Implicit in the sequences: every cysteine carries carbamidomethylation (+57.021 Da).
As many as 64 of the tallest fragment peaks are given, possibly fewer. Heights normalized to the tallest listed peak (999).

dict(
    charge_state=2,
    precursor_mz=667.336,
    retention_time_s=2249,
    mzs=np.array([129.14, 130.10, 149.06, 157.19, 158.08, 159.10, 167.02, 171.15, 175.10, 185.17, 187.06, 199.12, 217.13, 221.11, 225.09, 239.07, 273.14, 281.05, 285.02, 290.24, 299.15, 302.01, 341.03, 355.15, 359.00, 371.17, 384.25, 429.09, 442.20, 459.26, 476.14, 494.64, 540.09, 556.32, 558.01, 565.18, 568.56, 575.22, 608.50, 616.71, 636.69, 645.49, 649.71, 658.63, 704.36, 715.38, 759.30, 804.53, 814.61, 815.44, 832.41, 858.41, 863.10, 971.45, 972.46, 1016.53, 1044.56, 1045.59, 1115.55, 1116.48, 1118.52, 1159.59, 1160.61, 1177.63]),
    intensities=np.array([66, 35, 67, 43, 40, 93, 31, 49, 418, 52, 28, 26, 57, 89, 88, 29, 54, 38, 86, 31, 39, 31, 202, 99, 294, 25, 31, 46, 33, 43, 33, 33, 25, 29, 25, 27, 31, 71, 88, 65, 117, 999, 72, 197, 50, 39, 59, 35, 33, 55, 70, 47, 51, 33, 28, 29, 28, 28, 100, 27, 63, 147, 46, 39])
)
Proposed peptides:
- TPFRQEVWDR [99%]
Formula: C60H88N18O17
Calculated mass: 1332.6575 Da
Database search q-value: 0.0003
Protein: Glucose-6-phosphate 1-dehydrogenase (zwf, I7G198)
Neutral mass: 1332.657 Da
Peaks accounted for:
157.19  y1-H2O
159.10  immonium W
171.15  a2
175.10  y1
199.12  b2
273.14  y2-NH3
290.24  y2
459.26  y3-NH3
476.14  y3
575.22  y4
658.63  precursor-H2O++
704.36  y5
759.30  b6
815.44  y6-NH3
832.41  y6
858.41  b7
971.45  y7-NH3
1016.53  a8
1044.56  b8
1118.52  y8-NH3
1159.59  b9
1160.61  b9 13C

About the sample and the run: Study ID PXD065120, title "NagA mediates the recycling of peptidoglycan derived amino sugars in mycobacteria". The sample analysed here came from Mycolicibacterium smegmatis. Experimental condition: material: whole cells; medium: Middlebrook 7H9; time: mid-exponential phase (OD600 0.8); genotype: nagA deletion mutant. The peptides come from proteins digested with trypsin. Measured on Orbitrap Fusion. Fragment tolerance: 0.5 m/z.